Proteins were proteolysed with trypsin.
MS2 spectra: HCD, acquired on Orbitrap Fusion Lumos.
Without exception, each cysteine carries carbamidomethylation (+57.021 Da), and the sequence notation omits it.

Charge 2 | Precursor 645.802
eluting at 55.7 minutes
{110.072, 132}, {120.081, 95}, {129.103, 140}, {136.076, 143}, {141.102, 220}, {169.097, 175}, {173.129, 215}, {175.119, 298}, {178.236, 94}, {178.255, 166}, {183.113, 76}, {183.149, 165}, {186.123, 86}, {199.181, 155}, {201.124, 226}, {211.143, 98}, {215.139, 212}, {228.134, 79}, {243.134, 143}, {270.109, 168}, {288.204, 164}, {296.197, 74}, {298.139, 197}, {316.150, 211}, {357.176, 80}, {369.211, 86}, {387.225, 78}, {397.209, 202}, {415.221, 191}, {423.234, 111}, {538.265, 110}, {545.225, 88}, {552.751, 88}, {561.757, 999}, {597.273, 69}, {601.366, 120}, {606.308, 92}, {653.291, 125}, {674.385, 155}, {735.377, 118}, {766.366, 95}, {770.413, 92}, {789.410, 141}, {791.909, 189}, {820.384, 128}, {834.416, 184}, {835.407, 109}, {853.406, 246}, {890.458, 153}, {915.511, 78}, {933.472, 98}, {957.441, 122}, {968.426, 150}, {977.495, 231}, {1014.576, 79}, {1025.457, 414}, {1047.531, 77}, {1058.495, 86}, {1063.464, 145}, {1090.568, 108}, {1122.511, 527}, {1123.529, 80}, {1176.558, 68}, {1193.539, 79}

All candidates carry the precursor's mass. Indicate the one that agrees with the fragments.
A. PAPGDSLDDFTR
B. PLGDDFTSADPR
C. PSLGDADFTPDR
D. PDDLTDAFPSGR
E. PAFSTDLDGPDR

Which one? A, PAPGDSLDDFTR. Series b and y, matched ions: 13 for A, 4 for B, 3 for C, 3 for D and 6 for E.

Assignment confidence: secure, 99%
Ion assignments:
mz,ion
561.757,y10++
1122.511,y10
1025.457,y9
175.119,y1
853.406,y7
141.102,a2
316.150,internal DSL
298.139,internal DSL-H2O
169.097,b2
270.109,internal PGD
968.426,y8
653.291,y5
423.234,y3
538.265,y4
835.407,y7-H2O
120.081,Imm-F
766.366,y6
552.751,y10-H2O++
1193.539,y11
597.273,y11++